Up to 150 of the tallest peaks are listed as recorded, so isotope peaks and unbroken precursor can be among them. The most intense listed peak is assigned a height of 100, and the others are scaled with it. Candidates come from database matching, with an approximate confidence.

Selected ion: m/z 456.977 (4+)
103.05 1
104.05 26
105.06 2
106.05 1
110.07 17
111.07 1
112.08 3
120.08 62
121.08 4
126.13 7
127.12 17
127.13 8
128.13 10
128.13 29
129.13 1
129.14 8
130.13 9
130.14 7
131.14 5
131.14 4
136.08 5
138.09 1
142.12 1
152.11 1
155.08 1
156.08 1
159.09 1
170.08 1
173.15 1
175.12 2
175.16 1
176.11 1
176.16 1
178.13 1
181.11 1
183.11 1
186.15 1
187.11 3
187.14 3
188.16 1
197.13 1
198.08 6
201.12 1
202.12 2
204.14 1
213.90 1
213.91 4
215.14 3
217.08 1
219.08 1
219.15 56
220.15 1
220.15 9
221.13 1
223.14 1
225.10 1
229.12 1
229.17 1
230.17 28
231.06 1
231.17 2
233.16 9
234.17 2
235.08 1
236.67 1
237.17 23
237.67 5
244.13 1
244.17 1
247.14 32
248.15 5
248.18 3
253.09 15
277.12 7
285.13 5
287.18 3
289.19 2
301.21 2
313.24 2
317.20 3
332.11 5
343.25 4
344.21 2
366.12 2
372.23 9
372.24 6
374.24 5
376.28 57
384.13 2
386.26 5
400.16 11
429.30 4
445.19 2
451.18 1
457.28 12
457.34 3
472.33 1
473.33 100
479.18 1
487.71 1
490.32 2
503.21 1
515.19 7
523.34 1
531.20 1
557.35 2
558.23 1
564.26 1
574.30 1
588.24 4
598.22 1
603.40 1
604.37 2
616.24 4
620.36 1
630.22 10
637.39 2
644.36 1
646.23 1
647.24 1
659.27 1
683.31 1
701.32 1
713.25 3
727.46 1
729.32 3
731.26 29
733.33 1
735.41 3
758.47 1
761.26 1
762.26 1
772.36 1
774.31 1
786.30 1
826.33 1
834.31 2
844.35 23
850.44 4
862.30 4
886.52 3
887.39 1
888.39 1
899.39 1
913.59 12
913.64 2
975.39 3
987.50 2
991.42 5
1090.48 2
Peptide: VFITDDFHDMMPK(+229.16)
Conf.: very high
Elemental formula: C80[13C]4H126N17[15N]O23S2
Theoretical neutral mass: 1823.8789 Da
Bonds covered: 8 of 12
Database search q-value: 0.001
Source protein: Endoplasmin (HSP90B1, P14625)
Protein's organism: Homo sapiens
Order taken from the database: V1-F2, T4-F7
Assigned peaks:
- 376.28: y1
- 473.33: y2
- 237.17: y2 2+
- 604.37: y3
- 735.41: y4
- 850.44: y5
- 987.50: y6
- 733.33: y10 2+
- 247.14: b2
- 1090.48: b9
- 219.15: a2
- 187.14: internal IT-CO
- 197.13: internal IT-H2O
- 215.14: internal IT
- 217.08: internal TD
- 225.10: internal HD-CO
- 231.06: internal DD
- 253.09: internal HD
- 285.13: internal FH
- 332.11: internal TDD
- 384.13: internal HDM
- 400.16: internal DFH
- 445.19: internal ITDD
- 479.18: internal TDDF
- 515.19: internal DDFH
- 531.20: internal FHDM
- 104.05: imm M
- 110.07: imm H
- 120.08: imm F
- 230.17: intact tag
- 126.13: reporter
- 127.12: reporter
- 127.13: reporter
- 128.13: reporter
- 128.13: reporter
- 129.13: reporter
- 129.14: reporter
- 130.13: reporter
- 130.14: reporter
- 131.14: reporter
- 131.14: reporter
- 105.06: imm M iso1
- 111.07: imm H iso1
- 121.08: imm F iso1
- 220.15: a2 iso1
- 231.17: intact tag iso1
- 237.67: y2 2+ iso1
- 248.15: b2 iso1

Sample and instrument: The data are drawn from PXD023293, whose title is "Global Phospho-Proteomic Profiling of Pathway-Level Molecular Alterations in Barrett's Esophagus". Biological source: Homo sapiens. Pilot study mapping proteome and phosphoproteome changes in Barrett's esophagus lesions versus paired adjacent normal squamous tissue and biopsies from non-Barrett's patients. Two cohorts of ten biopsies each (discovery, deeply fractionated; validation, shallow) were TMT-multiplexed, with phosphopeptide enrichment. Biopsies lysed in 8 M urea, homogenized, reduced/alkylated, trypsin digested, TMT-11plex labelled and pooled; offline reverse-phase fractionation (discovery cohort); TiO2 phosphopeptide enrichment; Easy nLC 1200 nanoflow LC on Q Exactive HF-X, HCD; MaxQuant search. Experimental condition: material: esophageal biopsy; multiplexed: Barrett's esophagus, paired adjacent normal and non-Barrett's control biopsies. Peptides were generated by digestion with trypsin. Instrument = Q Exactive HF-X. Processing: isotope clusters collapsed and converted to charge 1; other peaks left as measured.